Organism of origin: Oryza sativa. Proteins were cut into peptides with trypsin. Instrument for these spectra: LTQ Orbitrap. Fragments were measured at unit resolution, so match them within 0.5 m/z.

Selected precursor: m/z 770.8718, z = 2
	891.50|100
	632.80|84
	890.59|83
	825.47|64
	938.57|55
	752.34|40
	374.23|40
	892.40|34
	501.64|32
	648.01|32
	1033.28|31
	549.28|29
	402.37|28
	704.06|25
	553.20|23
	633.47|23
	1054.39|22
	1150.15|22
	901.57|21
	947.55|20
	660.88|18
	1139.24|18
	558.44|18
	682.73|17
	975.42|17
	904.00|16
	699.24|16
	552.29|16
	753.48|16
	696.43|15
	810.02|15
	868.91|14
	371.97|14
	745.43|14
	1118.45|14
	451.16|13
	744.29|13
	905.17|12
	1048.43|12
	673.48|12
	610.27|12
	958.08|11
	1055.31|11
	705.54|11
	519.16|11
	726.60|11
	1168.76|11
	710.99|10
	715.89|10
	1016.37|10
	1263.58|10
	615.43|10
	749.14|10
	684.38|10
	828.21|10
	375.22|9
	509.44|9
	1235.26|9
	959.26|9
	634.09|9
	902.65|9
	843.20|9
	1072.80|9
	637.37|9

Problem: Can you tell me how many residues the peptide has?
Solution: A total of 13 residues.

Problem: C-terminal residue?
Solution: The residue is lysine (K).

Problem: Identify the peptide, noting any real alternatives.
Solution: MEDNLLEFFPSAK
Confidence in the match: 0.99

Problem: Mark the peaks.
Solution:
825.47	y7
938.57	y8
549.28	y5
402.37	y4
975.42	b8-NH3
696.43	y6
705.54	y12++

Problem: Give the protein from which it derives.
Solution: W2 domain-containing protein (OsJ_26502, B9FZQ4), residues 248 to 260 (shared; other genes: 3).

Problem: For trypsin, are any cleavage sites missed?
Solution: None.